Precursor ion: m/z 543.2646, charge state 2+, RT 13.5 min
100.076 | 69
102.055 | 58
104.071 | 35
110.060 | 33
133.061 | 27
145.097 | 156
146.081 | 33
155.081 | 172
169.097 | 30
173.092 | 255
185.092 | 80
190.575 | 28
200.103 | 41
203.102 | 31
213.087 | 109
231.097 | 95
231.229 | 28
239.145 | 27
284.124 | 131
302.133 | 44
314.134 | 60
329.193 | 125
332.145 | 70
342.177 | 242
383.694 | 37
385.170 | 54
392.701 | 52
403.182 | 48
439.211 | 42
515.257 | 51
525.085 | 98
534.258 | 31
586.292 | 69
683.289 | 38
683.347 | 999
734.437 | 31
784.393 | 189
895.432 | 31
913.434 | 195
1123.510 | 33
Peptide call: ATETPAGEGPR 0.99
Formula: C44H72N14O18
Monoisotopic mass: 1084.5149 Da
Matched intensity: 84%
Cleavages seen: 6 of 10
Order taken from the database: A1-T2, G7-E8, G9-R11
Peak labels:
102.055 → imm(E)
145.097 → a2
155.081 → b2-H2O
169.097 → PA internal
173.092 → b2
203.102 → TE-CO internal
213.087 → TE-H2O internal
231.097 → TE internal
284.124 → b3-H2O
302.133 → b3
314.134 → TET-H2O internal
329.193 → y3
332.145 → TET internal
342.177 → y7(2+)
383.694 → y8-H2O(2+)
385.170 → b4-H2O
392.701 → y8(2+)
403.182 → b4
515.257 → y5
534.258 → precursor-H2O(2+)
586.292 → y6
683.347 → y7
784.393 → y8
895.432 → y9-H2O
913.434 → y9

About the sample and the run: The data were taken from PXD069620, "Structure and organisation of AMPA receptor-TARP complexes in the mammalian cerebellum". Derived from Sus scrofa domesticus. The protease here was trypsin. Acquisition details: instrument Q Exactive Plus, fragmentation HCD.